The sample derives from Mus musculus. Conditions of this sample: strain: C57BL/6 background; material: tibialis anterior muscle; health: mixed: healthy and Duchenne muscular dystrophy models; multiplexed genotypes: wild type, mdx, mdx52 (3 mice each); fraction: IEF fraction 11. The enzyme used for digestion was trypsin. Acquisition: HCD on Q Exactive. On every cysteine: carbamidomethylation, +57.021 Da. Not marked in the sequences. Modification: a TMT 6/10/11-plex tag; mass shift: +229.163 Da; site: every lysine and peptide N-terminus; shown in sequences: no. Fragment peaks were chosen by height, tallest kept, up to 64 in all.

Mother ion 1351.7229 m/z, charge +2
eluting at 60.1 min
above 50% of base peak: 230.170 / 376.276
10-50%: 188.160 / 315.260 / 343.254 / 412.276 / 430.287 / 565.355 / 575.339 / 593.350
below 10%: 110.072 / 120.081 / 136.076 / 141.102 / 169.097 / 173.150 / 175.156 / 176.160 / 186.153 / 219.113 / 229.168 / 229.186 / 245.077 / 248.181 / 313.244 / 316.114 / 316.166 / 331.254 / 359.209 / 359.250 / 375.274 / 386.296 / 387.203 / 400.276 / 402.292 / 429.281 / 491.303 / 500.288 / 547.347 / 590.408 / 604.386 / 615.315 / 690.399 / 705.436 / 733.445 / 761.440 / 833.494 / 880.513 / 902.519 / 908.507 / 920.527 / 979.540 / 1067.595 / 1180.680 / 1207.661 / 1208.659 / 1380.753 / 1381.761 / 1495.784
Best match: ISYPAFALDDEALFSQTLDK (99%)
PTMs: only the fixed ones | Monoisotopic mass: 2701.4256 Da | Backbone bonds with an ion: 17 of 19 | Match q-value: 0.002 | Neutral mass: 2701.431 Da | Peptide ends: one end was not made by the enzyme
Fragment annotation: imm. F 120.081, imm. Y 136.076, internal-PA-CO 141.102, internal-PA 169.097, internal-AF 219.113, cleaved tag 230.170, internal-DE 245.077, a1+ 315.260, internal-DEA 316.114, internal-PAF 316.166, b1+ 343.254, y1-NH3+ 359.250, y1+ 376.276, internal-PAFA 387.203, a2+ 402.292, b2-H2O+ 412.276, b2+ 430.287, y2+ 491.303, internal-PAFAL 500.288, a3+ 565.355, b3-H2O+ 575.339, b3+ 593.350, y3+ 604.386, internal-PAFALD 615.315, b4+ 690.399, y4+ 705.436, a5+ 733.445, b5+ 761.440, y5+ 833.494, a6+ 880.513, y6-H2O+ 902.519, b6+ 908.507, y6+ 920.527, b7+ 979.540, y7+ 1067.595, y8+ 1180.680, b9+ 1207.661, b9+ M+1 1208.659, y10+ 1380.753, y10+ M+1 1381.761, y11+ 1495.784